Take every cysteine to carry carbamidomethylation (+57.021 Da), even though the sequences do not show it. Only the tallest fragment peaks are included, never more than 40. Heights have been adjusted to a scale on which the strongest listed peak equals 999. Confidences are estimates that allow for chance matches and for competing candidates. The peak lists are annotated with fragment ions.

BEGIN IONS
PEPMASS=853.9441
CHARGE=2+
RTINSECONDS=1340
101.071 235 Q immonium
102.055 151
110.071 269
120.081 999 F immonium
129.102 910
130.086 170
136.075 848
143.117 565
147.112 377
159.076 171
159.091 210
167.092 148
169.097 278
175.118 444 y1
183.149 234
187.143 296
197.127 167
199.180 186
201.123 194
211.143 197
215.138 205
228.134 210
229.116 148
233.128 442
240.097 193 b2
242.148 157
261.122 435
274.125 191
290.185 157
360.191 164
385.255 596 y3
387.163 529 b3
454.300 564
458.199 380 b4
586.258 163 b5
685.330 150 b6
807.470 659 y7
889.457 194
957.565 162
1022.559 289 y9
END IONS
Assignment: [Gln->pyro-Glu]-QQFAQVTNPPIDPLR
Assignment confidence: 0.99
Theoretical neutral mass: 1705.8788 Da
Mass error: -3.0 ppm
Share of listed intensity explained: 36%
Backbone bonds with an ion: 8 of 14
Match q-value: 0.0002
Measured neutral mass: 1705.874 Da

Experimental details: The sample was digested using trypsin. Recorded with HCD fragmentation (instrument: Q Exactive HF).